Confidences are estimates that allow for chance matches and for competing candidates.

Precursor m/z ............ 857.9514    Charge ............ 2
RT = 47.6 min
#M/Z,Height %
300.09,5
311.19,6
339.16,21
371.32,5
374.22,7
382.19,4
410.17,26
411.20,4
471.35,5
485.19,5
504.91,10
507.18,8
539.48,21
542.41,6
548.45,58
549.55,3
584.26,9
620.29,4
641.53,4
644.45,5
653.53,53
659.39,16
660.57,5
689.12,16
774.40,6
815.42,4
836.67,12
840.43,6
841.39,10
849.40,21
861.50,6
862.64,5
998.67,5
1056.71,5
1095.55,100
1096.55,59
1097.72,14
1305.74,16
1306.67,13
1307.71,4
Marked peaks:
mz,ion
374.22,y4
659.39,y7
774.40,y8
861.50,y9
1095.55,y11
548.45,y11++
1305.74,y13
653.53,y13++
689.12,y14++
339.16,b3
410.17,b4
507.18,b5
620.29,b6
471.35,b9++
1056.71,b10
539.48,y11-H2O++
644.45,y13-H2O++
311.19,a3
382.19,a4
411.20,b4 M+1
660.57,y7 M+1
1096.55,y11 M+1
1306.67,y13 M+1
Sequences that fit:
1. [Gln->pyro-Glu]-QNLAPLPHSDATIAGAR [almost certain, 99%]
Monoisotopic mass: 1713.8798 Da | Error: +4.9 ppm | Intensity explained: 78% | Cleavages seen: 8 of 16 | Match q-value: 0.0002 | Protein's organism: Acidithiobacillus caldus | Observed mass: 1713.888 Da

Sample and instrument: The sample originates from Acidithiobacillus caldus. Experimental condition: strain: DSM 8584; genome: GCF_000175575.2; setting: axenic continuous culture, 38 °C; medium: Mackintosh basal salt medium with 5 mM potassium tetrathionate, pH 2.0. Digestion was done with trypsin. Note that the data were acquired on LTQ Orbitrap Elite with CID fragmentation. MS2 resolution: low (0.5 m/z tolerance).